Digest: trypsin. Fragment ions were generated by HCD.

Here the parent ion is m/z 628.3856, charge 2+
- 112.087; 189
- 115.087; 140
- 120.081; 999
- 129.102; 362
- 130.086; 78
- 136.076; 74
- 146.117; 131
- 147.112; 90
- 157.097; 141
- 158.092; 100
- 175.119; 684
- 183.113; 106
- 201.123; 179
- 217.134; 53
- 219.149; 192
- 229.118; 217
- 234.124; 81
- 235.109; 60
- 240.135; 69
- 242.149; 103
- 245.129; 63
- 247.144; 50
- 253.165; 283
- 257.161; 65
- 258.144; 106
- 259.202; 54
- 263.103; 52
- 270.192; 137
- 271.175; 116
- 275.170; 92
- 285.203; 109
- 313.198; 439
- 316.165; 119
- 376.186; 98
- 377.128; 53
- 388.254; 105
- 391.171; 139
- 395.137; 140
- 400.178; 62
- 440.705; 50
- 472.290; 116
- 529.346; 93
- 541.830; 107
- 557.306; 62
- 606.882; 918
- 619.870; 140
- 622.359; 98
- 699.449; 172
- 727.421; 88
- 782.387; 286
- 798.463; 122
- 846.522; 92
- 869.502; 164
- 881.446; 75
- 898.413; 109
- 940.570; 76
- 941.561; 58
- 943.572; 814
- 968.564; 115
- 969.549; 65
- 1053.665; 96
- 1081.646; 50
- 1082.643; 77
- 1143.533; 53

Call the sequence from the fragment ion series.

Precursor record: m/z 628.3856 | charge 2+ | neutral mass 1254.757 Da.

y series, C-terminal residue first, counted from water plus a proton (19.018):
y1 175.119: +156.101 = R
y(n) 529.346: +354.227 = residues left unassigned
y(n) 699.449: +170.103 = a gap that fits A + V, or G + L/I (order open)
y(n) 846.522: +147.073 = F
y(n) 943.572: +97.050 = P
Last y -> MH+ (whole peptide): 312.19 = maybe R + R

The b ions, taken from the N-terminus, build up from a proton (1.007):
b(n) 157.097: +156.090 = a gap that fits R, or G + V (order open)
b(n) 313.198: +156.101 = R
b(n) 727.421: +414.223 = residues left unassigned
b(n) 798.463: +71.042 = A
b(n) 869.502: +71.039 = A
b(n) 968.564: +99.062 = V
b(n) 1081.646: +113.082 = L/I
Last b ion to MH+ minus water: 156.11 = R

Reading, N- to C-terminus: [156.090]RPF[170.103]AAVLR (unresolved stretches are given as masses). Any L could be I.

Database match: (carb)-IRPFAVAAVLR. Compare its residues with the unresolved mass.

156.090 = (carb)-I (calculated 156.090)
170.103 = AV (calculated 170.106)
Whole peptide: calculated 1254.756 Da, measured 1254.757.

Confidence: near certain
Marked peaks:
120.081 Imm-F
943.572 y9
175.119 y1
313.198 b2
129.102 a1
112.087 Imm-R-17
699.449 y7
869.502 b8
157.097 b1
619.870 precursor-17(2+)
270.192 y2-18
798.463 b7
316.165 PFA internal
271.175 y2-17
472.290 y9(2+)
968.564 b9
285.203 a2
541.830 y10-17(2+)
242.149 AVA internal
158.092 y1-17
529.346 y5
846.522 y8
727.421 b6
1082.643 y10-17
940.570 a9
245.129 PF internal
557.306 PFAVAA internal
217.134 PF-28 internal
1081.646 b10